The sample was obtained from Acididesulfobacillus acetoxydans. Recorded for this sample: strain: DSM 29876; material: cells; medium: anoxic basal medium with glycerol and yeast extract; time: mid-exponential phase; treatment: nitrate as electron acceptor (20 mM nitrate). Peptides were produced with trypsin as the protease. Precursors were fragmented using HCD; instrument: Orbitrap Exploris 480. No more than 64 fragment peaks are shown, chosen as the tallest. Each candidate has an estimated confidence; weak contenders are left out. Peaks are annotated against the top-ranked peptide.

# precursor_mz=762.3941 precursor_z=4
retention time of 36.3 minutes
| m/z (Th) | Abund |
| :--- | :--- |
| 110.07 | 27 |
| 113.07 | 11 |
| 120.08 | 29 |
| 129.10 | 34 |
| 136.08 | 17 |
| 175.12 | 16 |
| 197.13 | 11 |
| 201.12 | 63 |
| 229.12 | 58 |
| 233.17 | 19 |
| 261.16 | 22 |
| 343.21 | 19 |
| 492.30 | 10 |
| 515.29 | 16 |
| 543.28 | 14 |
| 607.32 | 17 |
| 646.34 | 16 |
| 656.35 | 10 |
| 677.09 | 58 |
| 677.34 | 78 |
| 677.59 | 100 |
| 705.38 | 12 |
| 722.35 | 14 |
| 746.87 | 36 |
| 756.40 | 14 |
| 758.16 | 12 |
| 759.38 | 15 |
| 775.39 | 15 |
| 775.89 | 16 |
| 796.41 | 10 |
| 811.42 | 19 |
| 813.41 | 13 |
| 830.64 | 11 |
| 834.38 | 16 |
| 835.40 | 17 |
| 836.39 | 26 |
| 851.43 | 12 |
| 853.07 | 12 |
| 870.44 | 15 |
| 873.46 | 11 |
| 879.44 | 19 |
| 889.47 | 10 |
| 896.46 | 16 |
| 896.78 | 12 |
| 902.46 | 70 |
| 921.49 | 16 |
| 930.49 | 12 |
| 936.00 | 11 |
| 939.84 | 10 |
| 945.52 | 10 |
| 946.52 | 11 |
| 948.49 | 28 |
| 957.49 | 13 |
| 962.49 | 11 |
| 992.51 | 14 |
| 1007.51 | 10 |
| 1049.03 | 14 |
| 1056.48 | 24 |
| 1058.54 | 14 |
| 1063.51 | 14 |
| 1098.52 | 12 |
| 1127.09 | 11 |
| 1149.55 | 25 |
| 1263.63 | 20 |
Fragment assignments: y_25 4+ 2nd isotope = 677.59, y_25 4+ isotope = 677.34, y_25 3+ = 902.46, a_2 = 201.12, b_2 = 229.12, y_25 4+ = 677.09, y_13 2+ = 746.87, imm(H) = 110.07, y_16 2+ = 879.44, y_5 = 515.29, y_14 2+ isotope = 775.89, y_1 = 175.12, y_6 = 646.34, y_16-H2O 2+ = 870.44, y_14 2+ = 775.39, y_18 2+ = 992.51, y_19-H2O 2+ = 1049.03, b_10 = 1063.51, y_22 3+ = 813.41, y_9 = 1098.52
Leading candidate: DLIPGLGEHMLLHAGPPISWEHMSGPVR
Confidence: good
Calculated monoisotopic mass: 3045.5317 Da | Cleavages seen: 11 of 27 | Protein's organism: Acididesulfobacillus acetoxydans | Observed mass: 3045.547 Da | Residues the ladder does not order: D1-L2, P4-L6, G7-M10, H13-A14, P16-S19, W20-H22, S24-V27